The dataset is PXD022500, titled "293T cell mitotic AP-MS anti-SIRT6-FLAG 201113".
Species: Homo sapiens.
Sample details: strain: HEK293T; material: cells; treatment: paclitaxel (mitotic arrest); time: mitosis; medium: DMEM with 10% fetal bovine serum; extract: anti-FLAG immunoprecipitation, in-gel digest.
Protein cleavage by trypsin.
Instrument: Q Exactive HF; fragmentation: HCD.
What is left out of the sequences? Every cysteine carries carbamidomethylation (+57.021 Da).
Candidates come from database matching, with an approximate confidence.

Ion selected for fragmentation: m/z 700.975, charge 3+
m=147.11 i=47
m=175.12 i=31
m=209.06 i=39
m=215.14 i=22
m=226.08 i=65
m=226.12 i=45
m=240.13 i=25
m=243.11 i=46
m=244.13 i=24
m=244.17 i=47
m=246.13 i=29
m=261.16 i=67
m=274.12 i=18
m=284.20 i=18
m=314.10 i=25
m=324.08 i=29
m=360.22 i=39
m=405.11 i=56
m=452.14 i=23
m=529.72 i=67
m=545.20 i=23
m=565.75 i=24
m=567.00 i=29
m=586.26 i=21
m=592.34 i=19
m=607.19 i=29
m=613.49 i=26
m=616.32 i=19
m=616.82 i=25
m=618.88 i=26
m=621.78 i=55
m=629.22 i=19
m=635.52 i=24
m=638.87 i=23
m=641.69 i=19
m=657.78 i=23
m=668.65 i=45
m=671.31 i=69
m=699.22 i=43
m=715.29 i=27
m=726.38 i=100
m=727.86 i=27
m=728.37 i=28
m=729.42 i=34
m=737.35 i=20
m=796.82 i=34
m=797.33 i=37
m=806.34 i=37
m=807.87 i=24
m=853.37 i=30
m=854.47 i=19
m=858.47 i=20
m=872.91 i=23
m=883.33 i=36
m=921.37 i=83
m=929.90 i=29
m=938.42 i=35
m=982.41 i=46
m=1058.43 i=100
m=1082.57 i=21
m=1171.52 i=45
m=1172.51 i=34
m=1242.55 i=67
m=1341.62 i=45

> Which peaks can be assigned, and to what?
ion	m/z
y9	1058.43
y8	921.37
y12 2+	671.31
y9 2+	529.72
y2	261.16
y11	1242.55
b2-NH3	226.08
internal DEC	405.11
y11 2+	621.78
y1	147.11
b2	243.11
y12	1341.62
y10	1171.52
y3	360.22
y7	806.34
internal CI-CO	246.13
y16 2+	929.90
y13 2+	727.86
y14 2+	807.87
y2-NH3	244.13
y10 2+	586.26
internal CI	274.12
internal IVA	284.20

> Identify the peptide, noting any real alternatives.
NQDECIVALHDCNGDVNK (confidence 0.99)

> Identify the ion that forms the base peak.
Peak at m/z 1058.43, assigned y9: the last 9 residues (HDCNGDVNK), charge 1+.